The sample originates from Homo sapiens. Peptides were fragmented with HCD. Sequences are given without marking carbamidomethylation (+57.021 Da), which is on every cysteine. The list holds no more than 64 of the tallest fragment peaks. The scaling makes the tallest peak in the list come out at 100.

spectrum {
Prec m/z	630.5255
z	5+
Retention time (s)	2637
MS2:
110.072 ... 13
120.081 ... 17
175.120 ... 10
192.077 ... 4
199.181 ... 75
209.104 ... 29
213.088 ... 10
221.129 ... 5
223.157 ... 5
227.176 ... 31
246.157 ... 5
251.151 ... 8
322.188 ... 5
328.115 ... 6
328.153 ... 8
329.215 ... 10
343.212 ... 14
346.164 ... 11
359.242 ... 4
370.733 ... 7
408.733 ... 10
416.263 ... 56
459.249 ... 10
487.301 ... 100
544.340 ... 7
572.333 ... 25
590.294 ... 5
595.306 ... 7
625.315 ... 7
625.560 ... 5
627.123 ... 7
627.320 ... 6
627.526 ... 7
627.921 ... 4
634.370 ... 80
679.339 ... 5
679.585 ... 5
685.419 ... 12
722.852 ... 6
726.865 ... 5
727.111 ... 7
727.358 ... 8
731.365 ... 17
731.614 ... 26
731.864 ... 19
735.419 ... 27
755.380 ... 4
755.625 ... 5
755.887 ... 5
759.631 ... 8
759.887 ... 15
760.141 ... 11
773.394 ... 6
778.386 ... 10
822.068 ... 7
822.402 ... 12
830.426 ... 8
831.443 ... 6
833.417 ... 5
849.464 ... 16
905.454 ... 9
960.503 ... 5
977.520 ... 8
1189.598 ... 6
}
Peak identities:
m/z 175.120: y1 +R
m/z 246.157: y2 +A
m/z 359.242: y3 +L
m/z 416.263: y4 +G
m/z 487.301: y5 +A
m/z 634.370: y6 +F
m/z 735.419: y7 +T
m/z 849.464: y8 +N
m/z 977.520: y9 +Q
m/z 1189.598: y11 +PD
m/z 595.306: y11 2+
m/z 830.426: y15 2+
m/z 778.386: y22 3+
m/z 822.068: y23 3+ +M
m/z 905.454: y25 3+ +HI
m/z 227.176: b2 +IL
m/z 572.333: b5 +AHH
m/z 685.419: b6 +I
m/z 343.212: b6 2+
m/z 408.733: b7 2+ +M
m/z 831.443: y8-H2O
m/z 199.181: a2
m/z 544.340: a5
m/z 627.123: precursor-NH3 5+
m/z 209.104: int. AH
m/z 213.088: int. DP
m/z 223.157: int. HI-CO
m/z 251.151: int. HI
m/z 322.188: int. LAH
m/z 328.115: int. DPD
m/z 346.164: int. AHH
m/z 459.249: int. LAHH
m/z 110.072: Imm-H
m/z 120.081: Imm-F
m/z 627.320: precursor-NH3 5+ isotope
m/z 627.526: precursor-NH3 5+ 2nd isotope
m/z 822.402: y23 3+ isotope
Best hit: ILAHHIMGAGFGFHNIKDPDQNTFAGLAR
Estimated confidence: 99%
Could also be: none
Modified residues: none
Chemical formula: C142H214N42O38S
Calculated mass: 3147.5825 Da
Precursor error: +2.7 ppm
Matched intensity: 76%
Measured neutral mass: 3147.591 Da
Order not shown by the fragments: A3-H4, G8-H14, N15-D18, P19-D20